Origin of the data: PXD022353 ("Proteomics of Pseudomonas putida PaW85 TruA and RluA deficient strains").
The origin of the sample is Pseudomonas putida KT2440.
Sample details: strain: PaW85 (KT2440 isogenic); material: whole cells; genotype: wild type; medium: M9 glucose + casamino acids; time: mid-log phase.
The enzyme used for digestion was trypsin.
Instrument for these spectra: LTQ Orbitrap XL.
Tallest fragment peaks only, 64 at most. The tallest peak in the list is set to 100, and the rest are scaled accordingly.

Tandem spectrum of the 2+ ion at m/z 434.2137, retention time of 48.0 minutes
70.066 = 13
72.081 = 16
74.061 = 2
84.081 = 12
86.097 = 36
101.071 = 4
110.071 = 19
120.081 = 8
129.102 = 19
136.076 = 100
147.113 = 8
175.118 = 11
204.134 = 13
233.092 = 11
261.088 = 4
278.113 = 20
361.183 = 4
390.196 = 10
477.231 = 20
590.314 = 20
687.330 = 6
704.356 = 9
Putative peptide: YNLSGEGK 0.99
Chemical formula: C37H58N10O14; Calculated monoisotopic mass: 866.4134 Da; Share of listed intensity explained: 76%; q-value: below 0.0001; From protein: Enolase (eno, Q88MF9); Location: 258-265; Precursor neutral mass: 866.413 Da
What each peak is:
| m/z | ion |
|---|---|
| 136.076 | imm. Y |
| 86.097 | imm. L/I |
| 278.113 | b2 |
| 590.314 | y6 |
| 477.231 | y5 |
| 129.102 | y1-H2O |
| 204.134 | y2 |
| 84.081 | imm. K-NH3 |
| 390.196 | y4 |
| 704.356 | y7 |
| 147.113 | y1 |
| 687.330 | y7-NH3 |
| 261.088 | b2-NH3 |